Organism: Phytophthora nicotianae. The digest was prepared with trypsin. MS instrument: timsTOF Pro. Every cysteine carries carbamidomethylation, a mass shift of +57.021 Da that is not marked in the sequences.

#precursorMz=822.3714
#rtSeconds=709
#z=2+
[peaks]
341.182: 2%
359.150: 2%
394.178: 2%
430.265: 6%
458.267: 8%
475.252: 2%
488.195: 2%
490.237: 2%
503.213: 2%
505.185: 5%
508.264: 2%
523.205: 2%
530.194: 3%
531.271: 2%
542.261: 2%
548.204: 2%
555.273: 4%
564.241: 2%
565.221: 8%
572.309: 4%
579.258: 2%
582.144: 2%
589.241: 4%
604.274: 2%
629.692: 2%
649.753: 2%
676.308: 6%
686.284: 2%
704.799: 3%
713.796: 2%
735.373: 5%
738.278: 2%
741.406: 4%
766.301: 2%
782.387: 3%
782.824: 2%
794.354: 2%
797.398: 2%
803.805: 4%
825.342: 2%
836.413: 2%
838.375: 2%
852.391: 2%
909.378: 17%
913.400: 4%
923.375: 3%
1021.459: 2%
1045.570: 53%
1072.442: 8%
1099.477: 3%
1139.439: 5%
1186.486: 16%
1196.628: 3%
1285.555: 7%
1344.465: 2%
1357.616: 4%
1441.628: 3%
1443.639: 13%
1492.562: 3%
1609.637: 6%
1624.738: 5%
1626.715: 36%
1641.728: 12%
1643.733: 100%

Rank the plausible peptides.
LSSAVNYDTNANSCK [confident, 99%]

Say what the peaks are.
y3: 394.178
y5: 579.258
y7: 794.354
y8: 909.378
y9: 1072.442
y10: 1186.486
y11: 1285.555
y13: 1443.639
b5: 458.267
b6: 572.309
b7: 735.373
y13-NH3^2: 713.796
b4-H2O: 341.182
precursor: 1643.733

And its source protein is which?
Uncharacterized protein (AM587_10004340, A0A0W8CW84), residues 843 to 857.

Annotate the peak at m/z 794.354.
m/z 794.354 corresponds to y7, i.e. the last 7 residues (TNANSCK), charge 1+.

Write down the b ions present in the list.
b5, b6 and b7.